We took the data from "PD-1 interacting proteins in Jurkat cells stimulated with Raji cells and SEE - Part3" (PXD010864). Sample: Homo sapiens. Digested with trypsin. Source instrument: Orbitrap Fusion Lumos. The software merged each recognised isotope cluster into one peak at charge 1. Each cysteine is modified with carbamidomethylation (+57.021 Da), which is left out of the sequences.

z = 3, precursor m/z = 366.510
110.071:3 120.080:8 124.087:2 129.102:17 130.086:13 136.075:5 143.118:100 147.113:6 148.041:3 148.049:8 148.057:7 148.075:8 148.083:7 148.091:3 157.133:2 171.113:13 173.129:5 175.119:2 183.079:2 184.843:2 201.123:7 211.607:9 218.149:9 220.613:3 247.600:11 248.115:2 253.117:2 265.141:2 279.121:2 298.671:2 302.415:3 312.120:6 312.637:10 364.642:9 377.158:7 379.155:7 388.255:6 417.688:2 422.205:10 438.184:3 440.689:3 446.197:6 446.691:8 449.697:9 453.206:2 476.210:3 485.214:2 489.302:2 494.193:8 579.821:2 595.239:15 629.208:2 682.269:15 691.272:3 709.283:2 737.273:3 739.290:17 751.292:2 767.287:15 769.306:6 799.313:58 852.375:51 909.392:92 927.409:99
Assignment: GLGLDESGLAK, carrying a calcium ion in place of two protons (+37.947 Da) at an undetermined site 90%
Source protein: RuvB-like 1 (RUVBL1, Q9Y265) | Protein's organism: Homo sapiens
Peak annotations:
m/z 129.102: y1-H2O
m/z 130.086: y1-NH3
m/z 143.118: a2
m/z 147.113: y1
m/z 171.113: b2
m/z 201.123: y2-NH3
m/z 218.149: y2
m/z 379.155: y7++
m/z 388.255: y4
m/z 494.193: b5
m/z 739.290: y7-H2O
m/z 767.287: b8
m/z 852.375: y8-H2O
m/z 909.392: y9-H2O
m/z 927.409: y9